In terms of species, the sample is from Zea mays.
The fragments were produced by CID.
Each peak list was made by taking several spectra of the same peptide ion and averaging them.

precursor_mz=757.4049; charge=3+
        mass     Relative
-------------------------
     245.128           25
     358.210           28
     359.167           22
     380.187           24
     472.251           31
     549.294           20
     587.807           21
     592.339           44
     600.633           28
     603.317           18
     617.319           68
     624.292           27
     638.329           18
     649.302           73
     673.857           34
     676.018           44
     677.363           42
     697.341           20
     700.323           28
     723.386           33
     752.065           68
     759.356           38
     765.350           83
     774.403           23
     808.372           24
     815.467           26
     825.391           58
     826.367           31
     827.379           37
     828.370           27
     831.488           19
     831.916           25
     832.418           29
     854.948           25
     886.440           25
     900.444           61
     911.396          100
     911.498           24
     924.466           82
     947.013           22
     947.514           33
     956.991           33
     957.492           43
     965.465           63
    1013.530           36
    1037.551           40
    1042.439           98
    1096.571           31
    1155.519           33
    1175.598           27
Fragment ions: {"697.341": "y6", "825.391": "y7 +Q", "924.466": "y8 +V", "1037.551": "y9 +I", "587.807": "y10++ +H", "774.403": "y13++ +YPL", "831.916": "y14++ +D", "900.444": "y15++ +H", "956.991": "y16++ +L", "638.329": "y16+++", "1013.530": "y17++ +I", "676.018": "y17+++", "245.128": "b2 +MI", "358.210": "b3 +I", "723.386": "b6 +LHD", "886.440": "b7 +Y", "1096.571": "b9 +PL", "617.319": "b10++ +H", "673.857": "b11++ +I", "808.372": "y7-NH3", "965.465": "b8-H2O", "832.418": "y14++ 13C", "957.492": "y16++ 13C"}
Possible sequences:
#1 MIILHDYPLHIVQQSSFTK	near certain
Share of listed intensity explained: 45%; Cleavages seen: 11 of 18